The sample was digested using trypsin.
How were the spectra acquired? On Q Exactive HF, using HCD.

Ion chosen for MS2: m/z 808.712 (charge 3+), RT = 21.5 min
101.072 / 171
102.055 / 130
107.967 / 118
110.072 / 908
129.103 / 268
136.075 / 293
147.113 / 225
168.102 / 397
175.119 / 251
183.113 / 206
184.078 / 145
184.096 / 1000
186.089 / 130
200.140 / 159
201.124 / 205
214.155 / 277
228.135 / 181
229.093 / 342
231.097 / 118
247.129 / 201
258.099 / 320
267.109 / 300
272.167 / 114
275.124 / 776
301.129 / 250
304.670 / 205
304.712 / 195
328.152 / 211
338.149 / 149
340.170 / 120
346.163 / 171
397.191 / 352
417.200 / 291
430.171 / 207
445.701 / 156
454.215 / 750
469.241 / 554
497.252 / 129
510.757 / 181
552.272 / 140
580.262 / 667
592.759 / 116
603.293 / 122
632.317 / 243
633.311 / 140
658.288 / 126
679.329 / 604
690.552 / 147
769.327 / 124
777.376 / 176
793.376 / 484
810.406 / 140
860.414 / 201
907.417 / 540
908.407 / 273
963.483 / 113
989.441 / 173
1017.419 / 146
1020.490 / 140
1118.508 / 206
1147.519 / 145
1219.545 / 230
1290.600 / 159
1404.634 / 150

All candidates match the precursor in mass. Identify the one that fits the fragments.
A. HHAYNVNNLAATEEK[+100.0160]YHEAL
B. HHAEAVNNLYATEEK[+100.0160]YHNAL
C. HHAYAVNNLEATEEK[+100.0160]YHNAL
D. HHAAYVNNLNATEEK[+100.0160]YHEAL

D (HHAAYVNNLNATEEK[+100.0160]YHEAL). Tally of matched b and y ions: 9 for A, 2 for B, 12 for C and 20 for D.

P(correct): 0.90
Annotation: 102.055 is imm(E), 110.072 is imm(H), 136.075 is imm(Y), 186.089 is internal-NA, 200.140 is internal-NL-28, 228.135 is internal-NL, 229.093 is internal-NN, 231.097 is internal-TE, 247.129 is a2, 267.109 is internal-HE, 275.124 is b2, 301.129 is internal-YH, 328.152 is b3-18, 340.170 is b6^2+, 346.163 is b3, 397.191 is b7^2+, 417.200 is b4, 430.171 is internal-YHE, 445.701 is b8-17^2+, 454.215 is b8^2+, 469.241 is y4, 510.757 is b9^2+, 552.272 is a5, 580.262 is b5, 603.293 is b11^2+, 658.288 is internal-EK[+100.0160]YH, 679.329 is b6, 793.376 is b7, 860.414 is y6, 907.417 is b8, 989.441 is y7, 1020.490 is b9, 1118.508 is y8, 1219.545 is y9, 1290.600 is y10, 1404.634 is y11